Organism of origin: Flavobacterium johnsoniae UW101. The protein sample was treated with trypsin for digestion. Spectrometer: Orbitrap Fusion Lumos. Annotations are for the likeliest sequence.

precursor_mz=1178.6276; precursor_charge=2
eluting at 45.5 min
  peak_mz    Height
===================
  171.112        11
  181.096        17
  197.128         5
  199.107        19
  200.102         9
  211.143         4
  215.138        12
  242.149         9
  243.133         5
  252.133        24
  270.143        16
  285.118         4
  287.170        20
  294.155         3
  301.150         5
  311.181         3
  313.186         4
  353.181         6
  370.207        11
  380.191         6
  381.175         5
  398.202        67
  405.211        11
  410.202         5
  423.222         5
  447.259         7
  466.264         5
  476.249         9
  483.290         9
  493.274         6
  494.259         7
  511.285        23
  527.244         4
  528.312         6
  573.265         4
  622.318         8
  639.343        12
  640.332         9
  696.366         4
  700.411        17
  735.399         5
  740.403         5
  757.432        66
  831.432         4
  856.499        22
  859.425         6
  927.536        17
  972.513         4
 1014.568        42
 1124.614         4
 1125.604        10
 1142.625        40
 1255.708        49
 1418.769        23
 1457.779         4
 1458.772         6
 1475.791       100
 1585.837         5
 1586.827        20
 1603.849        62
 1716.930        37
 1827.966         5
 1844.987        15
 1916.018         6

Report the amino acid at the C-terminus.
Phenylalanine, i.e. F.

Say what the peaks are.
447.26 (y4); 700.41 (y6); 757.43 (y7); 856.50 (y8); 927.54 (y9); 1014.57 (y10); 1142.63 (y11); 1255.71 (y12); 1418.77 (y13); 1475.79 (y14); 1603.85 (y15); 1716.93 (y16); 1844.99 (y17); 1916.02 (y18); 243.13 (b2); 640.33 (b6); 740.40 (y7-NH3); 1124.61 (y11-H2O); 1125.60 (y11-NH3); 1457.78 (y14-H2O); 1458.77 (y14-NH3); 1585.84 (y15-H2O); 1586.83 (y15-NH3); 1827.97 (y17-NH3); 423.22 (b4-H2O); 494.26 (b5-H2O); 622.32 (b6-H2O); 735.40 (b7-H2O); 215.14 (a2); 171.11 (internal AV); 181.10 (internal PT-H2O); 199.11 (internal PT); 200.10 (internal AQ); 211.14 (internal IP); 242.15 (internal QL); 252.13 (internal PTA-H2O); 270.14 (internal PTA); 301.15 (internal TAQ); 311.18 (internal GPR); 313.19 (internal AQL); 370.21 (internal QLQ); 398.20 (internal PTAQ); 405.21 (internal YLQ); 511.29 (internal PTAQL); 639.34 (internal PTAQLQ)

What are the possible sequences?
EIPTAQLQGYLQSAVGPRPIAF
Estimated probability: 0.99

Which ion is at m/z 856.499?
The peak at m/z 856.499 comes from y8, that is, the last 8 residues (VGPRPIAF), charge 1+.

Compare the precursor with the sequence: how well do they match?
Theoretical m/z = 1178.6366, thus error = -7.7 ppm.

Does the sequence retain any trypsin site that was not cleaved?
None.

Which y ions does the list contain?
y4, y6, y7, y8, y9, y10, y11, y12, y13, y14, y15, y16, y17 and y18.